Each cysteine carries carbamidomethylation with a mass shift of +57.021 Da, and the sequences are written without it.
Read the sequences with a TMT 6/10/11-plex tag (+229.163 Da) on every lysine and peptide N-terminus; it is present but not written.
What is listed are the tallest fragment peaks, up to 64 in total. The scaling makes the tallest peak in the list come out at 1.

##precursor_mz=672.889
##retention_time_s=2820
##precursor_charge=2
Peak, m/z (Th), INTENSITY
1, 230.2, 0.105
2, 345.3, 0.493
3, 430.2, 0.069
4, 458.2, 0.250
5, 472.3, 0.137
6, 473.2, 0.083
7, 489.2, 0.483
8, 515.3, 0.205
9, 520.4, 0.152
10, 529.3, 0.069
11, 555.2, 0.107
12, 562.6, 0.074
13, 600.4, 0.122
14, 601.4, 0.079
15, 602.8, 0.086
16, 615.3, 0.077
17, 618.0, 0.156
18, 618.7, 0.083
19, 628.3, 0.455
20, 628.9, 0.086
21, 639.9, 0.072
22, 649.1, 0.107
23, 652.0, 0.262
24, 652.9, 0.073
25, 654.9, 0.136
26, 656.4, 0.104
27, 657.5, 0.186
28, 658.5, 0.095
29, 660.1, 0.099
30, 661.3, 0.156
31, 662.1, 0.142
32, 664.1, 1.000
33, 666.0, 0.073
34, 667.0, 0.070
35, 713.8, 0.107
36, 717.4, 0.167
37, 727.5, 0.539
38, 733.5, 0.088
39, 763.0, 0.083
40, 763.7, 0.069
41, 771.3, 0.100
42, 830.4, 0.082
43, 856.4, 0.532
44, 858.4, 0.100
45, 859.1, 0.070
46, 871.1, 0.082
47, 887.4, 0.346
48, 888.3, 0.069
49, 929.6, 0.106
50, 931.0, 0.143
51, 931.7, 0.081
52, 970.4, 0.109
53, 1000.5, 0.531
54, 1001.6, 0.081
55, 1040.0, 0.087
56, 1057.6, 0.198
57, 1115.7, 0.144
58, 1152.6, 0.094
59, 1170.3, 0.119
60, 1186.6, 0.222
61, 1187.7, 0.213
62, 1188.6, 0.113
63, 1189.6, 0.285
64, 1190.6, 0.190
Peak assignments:
- y4, 489.2
- y6 +VE, 717.4
- y7 +L, 830.4
- y8 +G, 887.4
- y9 +L, 1000.5
- b1 +D, 345.3
- b2 +L, 458.2
- b3 +G, 515.3
- b4 +L, 628.3
- b5 +V, 727.5
- b6 +E, 856.4
- b7 +N, 970.4
- b8 +S, 1057.6
- b9-H2O, 1152.6
- a2, 430.2
- a4, 600.4
- prec-H2O++, 664.1
- y8 iso1, 888.3
- y9 iso1, 1001.6
Interpretation: DLGLVENSIR, confident, 99%
Mods: only the fixed ones; Intensity explained: 52%; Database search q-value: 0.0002; From protein: NFX1-type zinc finger-containing protein 1 (Znfx1, Q8R151); Position in protein: 1690-1699; Residues the ladder does not order: I9-R10

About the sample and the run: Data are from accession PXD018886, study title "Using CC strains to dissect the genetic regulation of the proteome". The specimen is from Mus musculus. Conditions of this sample: material: liver; strain: Collaborative Cross inbred strains (mixed); mixed: 10 Collaborative Cross mice of both sexes plus pooled reference channel. The digestion used trypsin. Fragmentation: CID; instrument: Orbitrap Fusion Lumos. Fragment tolerance: 0.5 m/z.